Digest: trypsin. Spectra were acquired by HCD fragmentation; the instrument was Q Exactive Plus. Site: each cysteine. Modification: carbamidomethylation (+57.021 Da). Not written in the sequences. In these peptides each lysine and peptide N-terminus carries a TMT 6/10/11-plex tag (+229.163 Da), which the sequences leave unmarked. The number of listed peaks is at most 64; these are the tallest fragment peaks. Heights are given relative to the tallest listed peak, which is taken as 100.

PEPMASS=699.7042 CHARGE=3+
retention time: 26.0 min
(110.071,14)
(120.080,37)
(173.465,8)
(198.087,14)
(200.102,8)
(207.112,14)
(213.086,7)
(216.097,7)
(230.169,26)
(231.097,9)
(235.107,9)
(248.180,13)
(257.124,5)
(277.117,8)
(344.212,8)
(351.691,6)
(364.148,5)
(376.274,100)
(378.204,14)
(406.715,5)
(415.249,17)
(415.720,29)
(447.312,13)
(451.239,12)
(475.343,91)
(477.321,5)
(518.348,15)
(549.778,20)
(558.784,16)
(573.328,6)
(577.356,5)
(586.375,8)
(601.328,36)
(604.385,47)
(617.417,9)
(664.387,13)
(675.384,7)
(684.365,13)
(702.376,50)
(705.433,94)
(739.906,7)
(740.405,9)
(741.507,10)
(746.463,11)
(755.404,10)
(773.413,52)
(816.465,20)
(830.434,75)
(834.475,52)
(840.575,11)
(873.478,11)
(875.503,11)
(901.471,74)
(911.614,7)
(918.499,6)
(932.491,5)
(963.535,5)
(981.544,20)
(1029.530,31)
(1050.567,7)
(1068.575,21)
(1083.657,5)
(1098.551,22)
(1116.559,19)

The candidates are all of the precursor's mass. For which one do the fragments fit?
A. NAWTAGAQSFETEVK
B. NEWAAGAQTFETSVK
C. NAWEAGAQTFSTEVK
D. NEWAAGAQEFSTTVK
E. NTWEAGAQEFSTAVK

Option A: NAWTAGAQSFETEVK. b and y ion matches: 16 for A, 4 for B, 8 for C, 4 for D and 3 for E.

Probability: 99%
Identified fragments: 120.080: immonium F | 198.087: internal QS-H2O | 200.102: internal AQ | 207.112: internal SF-CO | 213.086: internal ET-H2O | 216.097: internal QS | 230.169: intact tag | 231.097: internal ET | 235.107: internal SF | 257.124: internal GAQ | 277.117: internal FE | 344.212: b1 | 364.148: internal SFE | 376.274: y1 | 415.249: b2 | 475.343: y2 | 573.328: a3 | 586.375: y3-H2O | 601.328: b3 | 604.385: y3 | 684.365: b4-H2O | 702.376: b4 | 705.433: y4 | 755.404: b5-H2O | 773.413: b5 | 816.465: y5-H2O | 830.434: b6 | 834.475: y5 | 873.478: a7 | 901.471: b7 | 963.535: y6-H2O | 981.544: y6 | 1029.530: b8 | 1050.567: y7-H2O | 1068.575: y7 | 1098.551: b9-H2O | 1116.559: b9